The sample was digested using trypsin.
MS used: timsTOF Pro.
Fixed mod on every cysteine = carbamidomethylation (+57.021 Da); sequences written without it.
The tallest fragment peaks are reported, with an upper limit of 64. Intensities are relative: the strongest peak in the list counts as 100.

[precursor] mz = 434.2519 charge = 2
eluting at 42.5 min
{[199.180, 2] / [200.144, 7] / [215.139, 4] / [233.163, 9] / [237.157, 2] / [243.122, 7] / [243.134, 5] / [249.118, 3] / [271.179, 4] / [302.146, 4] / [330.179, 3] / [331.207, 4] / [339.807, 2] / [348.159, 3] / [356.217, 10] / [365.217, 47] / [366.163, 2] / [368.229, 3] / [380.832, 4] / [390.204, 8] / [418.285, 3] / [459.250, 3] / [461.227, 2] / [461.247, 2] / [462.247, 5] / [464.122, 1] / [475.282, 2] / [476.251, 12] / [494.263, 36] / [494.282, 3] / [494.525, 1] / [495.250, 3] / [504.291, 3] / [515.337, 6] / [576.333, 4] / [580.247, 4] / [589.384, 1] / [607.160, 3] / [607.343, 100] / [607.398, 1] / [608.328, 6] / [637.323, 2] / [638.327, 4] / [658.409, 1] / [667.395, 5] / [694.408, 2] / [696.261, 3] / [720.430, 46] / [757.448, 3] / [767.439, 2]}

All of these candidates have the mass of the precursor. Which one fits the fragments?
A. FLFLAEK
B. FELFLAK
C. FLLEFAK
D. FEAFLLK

Choice C (FLLEFAK). Matched b and y fragment ions: 2 for A, 2 for B, 4 for C and 2 for D.

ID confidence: 98%
Peak assignments: 215.139 int. LE-CO, 233.163 a2, 243.134 int. LE, 356.217 int. LLE, 365.217 y3, 390.204 int. LEF, 476.251 y4-H2O, 494.263 y4, 607.343 y5, 720.430 y6